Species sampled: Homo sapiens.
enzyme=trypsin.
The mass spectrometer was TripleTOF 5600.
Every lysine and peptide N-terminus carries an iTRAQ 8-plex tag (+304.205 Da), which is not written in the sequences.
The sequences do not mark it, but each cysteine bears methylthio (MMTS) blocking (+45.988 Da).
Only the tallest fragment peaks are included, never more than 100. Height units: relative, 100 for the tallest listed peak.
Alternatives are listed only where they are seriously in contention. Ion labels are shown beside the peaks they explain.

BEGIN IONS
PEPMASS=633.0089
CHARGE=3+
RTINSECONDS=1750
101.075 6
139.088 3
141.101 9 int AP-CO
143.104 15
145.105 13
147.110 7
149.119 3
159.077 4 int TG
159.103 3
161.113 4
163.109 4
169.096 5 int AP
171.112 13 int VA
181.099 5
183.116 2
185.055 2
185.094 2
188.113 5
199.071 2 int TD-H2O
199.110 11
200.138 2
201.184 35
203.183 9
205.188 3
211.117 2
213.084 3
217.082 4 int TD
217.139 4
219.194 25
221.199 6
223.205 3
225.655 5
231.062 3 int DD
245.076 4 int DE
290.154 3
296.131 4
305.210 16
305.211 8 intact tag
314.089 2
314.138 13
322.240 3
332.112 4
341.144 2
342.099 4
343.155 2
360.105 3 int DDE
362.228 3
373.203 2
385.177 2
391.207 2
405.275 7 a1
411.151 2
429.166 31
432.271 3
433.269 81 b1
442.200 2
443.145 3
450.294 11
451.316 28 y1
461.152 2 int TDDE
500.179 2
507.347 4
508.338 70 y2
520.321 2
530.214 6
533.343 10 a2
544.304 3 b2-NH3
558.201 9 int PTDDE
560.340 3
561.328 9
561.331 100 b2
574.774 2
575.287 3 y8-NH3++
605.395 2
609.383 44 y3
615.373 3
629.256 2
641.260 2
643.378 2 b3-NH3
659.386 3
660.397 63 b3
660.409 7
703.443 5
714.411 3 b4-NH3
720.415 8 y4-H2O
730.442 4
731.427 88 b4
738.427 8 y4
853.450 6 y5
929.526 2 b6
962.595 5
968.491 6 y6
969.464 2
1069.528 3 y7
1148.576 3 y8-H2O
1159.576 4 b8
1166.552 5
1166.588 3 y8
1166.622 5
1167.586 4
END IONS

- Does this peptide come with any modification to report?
  None.

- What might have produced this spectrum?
  QQVAPTDDETGK
Certainty: 99%

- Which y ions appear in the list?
  y1, y2, y3, y4, y5, y6, y7 and y8.

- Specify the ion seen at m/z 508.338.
  At m/z 508.338: y2, corresponding to the last 2 residues (GK), charge 1+.

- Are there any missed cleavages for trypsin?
  Missed sites: 0.